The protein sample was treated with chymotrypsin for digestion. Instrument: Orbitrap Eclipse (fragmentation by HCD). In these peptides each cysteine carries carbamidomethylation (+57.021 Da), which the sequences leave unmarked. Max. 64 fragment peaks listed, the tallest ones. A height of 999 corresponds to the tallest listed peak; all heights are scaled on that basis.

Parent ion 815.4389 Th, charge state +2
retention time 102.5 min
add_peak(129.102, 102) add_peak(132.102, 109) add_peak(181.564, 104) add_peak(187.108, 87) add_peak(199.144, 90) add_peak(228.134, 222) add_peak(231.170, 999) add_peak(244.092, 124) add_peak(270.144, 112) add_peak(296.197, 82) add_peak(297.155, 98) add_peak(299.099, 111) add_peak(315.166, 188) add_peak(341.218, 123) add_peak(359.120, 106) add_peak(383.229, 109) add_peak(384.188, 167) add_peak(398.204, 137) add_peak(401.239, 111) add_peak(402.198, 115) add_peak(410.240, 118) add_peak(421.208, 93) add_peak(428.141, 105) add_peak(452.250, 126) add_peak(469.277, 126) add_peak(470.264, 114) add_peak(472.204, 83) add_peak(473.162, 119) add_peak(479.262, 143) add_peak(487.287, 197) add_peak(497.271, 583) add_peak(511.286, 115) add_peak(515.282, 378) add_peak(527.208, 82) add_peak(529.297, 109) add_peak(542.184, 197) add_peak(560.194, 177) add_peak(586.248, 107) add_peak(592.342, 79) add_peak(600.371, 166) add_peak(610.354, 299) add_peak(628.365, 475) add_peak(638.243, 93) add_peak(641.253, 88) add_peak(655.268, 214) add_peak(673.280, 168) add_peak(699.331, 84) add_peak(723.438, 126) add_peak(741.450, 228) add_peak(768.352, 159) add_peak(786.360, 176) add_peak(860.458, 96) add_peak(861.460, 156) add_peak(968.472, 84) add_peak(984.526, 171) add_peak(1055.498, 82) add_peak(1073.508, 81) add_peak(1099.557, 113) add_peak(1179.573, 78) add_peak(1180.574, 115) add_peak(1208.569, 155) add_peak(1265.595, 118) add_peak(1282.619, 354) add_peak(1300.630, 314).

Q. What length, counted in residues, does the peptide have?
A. Its length is 16 residues.

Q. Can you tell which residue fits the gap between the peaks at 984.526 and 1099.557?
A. The separation is 115.031, consistent with aspartate (D) at residue mass 115.027.

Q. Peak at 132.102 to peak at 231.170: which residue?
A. The observed gap, 99.068, agrees with the residue mass of valine (V), 99.068.

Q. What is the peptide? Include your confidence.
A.
#1 AGVSSIILNEDNSVVL	confident

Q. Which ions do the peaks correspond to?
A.
231.170,y2
497.271,b6-H2O
628.365,b7
515.282,b6
1282.619,b13-H2O
1300.630,b13
610.354,b7-H2O
741.450,b8
228.134,b3
487.287,a6
315.166,b4
984.526,b10
384.188,b5-H2O
600.371,a7
723.438,b8-H2O
244.092,int NE
341.218,int ILN
473.162,int NEDN
402.198,b5
470.264,int ILNE
1099.557,b11
401.239,int SSII
132.102,y1
359.120,int NED
297.155,b4-H2O
199.144,int VV
187.108,int VS
472.204,int LNED